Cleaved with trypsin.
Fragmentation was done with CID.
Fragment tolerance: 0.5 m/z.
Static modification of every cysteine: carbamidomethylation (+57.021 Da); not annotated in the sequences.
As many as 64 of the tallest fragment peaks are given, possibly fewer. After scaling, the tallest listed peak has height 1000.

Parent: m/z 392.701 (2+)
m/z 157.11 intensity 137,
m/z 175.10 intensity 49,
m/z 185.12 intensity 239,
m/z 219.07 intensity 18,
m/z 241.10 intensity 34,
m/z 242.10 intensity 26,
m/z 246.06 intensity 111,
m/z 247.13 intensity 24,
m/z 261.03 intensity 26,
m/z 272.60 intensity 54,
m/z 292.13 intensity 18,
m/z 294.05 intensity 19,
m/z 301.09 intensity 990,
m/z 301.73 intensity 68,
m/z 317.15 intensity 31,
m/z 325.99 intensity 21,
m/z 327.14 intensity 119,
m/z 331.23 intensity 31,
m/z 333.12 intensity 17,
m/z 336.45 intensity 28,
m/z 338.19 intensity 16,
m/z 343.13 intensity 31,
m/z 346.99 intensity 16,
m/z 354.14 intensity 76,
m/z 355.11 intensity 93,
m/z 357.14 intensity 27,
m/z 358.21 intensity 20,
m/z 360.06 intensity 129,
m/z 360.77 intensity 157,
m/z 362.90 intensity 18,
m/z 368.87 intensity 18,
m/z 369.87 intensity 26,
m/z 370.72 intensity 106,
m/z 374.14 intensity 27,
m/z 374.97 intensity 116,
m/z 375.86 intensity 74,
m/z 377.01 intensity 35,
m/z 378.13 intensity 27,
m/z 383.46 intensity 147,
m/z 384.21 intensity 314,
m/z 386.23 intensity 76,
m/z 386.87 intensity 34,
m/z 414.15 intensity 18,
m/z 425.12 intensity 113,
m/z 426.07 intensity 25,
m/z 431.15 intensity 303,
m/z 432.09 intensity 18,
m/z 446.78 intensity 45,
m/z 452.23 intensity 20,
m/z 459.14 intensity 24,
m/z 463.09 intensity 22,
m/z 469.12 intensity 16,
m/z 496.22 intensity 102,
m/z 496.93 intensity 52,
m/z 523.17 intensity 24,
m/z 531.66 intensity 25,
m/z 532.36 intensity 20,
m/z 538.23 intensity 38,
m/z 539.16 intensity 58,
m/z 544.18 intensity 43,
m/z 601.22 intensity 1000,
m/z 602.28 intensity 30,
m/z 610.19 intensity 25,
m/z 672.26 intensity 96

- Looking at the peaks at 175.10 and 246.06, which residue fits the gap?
  The distance between the peaks is 70.96, which fits the residue mass of alanine (A), 71.04.

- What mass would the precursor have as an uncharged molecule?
  783.387 Da. Working: subtract the proton mass 1.00728 from the m/z, then multiply by 2.

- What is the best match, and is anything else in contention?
  (pyro)-QELANAR (99%)

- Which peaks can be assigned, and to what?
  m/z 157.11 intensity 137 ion y1-H2O,
m/z 175.10 intensity 49 ion y1,
m/z 185.12 intensity 239 ion ?,
m/z 219.07 intensity 18 ion ?,
m/z 241.10 intensity 34 ion b2,
m/z 242.10 intensity 26 ion ?,
m/z 246.06 intensity 111 ion y2,
m/z 247.13 intensity 24 ion ?,
m/z 261.03 intensity 26 ion ?,
m/z 272.60 intensity 54 ion ?,
m/z 292.13 intensity 18 ion ?,
m/z 294.05 intensity 19 ion ?,
m/z 301.09 intensity 990 ion ?,
m/z 301.73 intensity 68 ion ?,
m/z 317.15 intensity 31 ion ?,
m/z 325.99 intensity 21 ion ?,
m/z 327.14 intensity 119 ion ?,
m/z 331.23 intensity 31 ion ?,
m/z 333.12 intensity 17 ion ?,
m/z 336.45 intensity 28 ion ?,
m/z 338.19 intensity 16 ion ?,
m/z 343.13 intensity 31 ion y3-NH3,
m/z 346.99 intensity 16 ion ?,
m/z 354.14 intensity 76 ion b3,
m/z 355.11 intensity 93 ion ?,
m/z 357.14 intensity 27 ion ?,
m/z 358.21 intensity 20 ion ?,
m/z 360.06 intensity 129 ion y3,
m/z 360.77 intensity 157 ion ?,
m/z 362.90 intensity 18 ion ?,
m/z 368.87 intensity 18 ion ?,
m/z 369.87 intensity 26 ion ?,
m/z 370.72 intensity 106 ion ?,
m/z 374.14 intensity 27 ion ?,
m/z 374.97 intensity 116 ion ?,
m/z 375.86 intensity 74 ion ?,
m/z 377.01 intensity 35 ion ?,
m/z 378.13 intensity 27 ion ?,
m/z 383.46 intensity 147 ion prec-H2O^2,
m/z 384.21 intensity 314 ion ?,
m/z 386.23 intensity 76 ion ?,
m/z 386.87 intensity 34 ion ?,
m/z 414.15 intensity 18 ion ?,
m/z 425.12 intensity 113 ion b4,
m/z 426.07 intensity 25 ion b4 isotope,
m/z 431.15 intensity 303 ion y4,
m/z 432.09 intensity 18 ion y4 isotope,
m/z 446.78 intensity 45 ion ?,
m/z 452.23 intensity 20 ion ?,
m/z 459.14 intensity 24 ion ?,
m/z 463.09 intensity 22 ion ?,
m/z 469.12 intensity 16 ion ?,
m/z 496.22 intensity 102 ion ?,
m/z 496.93 intensity 52 ion ?,
m/z 523.17 intensity 24 ion ?,
m/z 531.66 intensity 25 ion ?,
m/z 532.36 intensity 20 ion ?,
m/z 538.23 intensity 38 ion ?,
m/z 539.16 intensity 58 ion b5,
m/z 544.18 intensity 43 ion y5,
m/z 601.22 intensity 1000 ion ?,
m/z 602.28 intensity 30 ion ?,
m/z 610.19 intensity 25 ion b6,
m/z 672.26 intensity 96 ion ?

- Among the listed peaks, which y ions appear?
  y1, y2, y3, y4 and y5.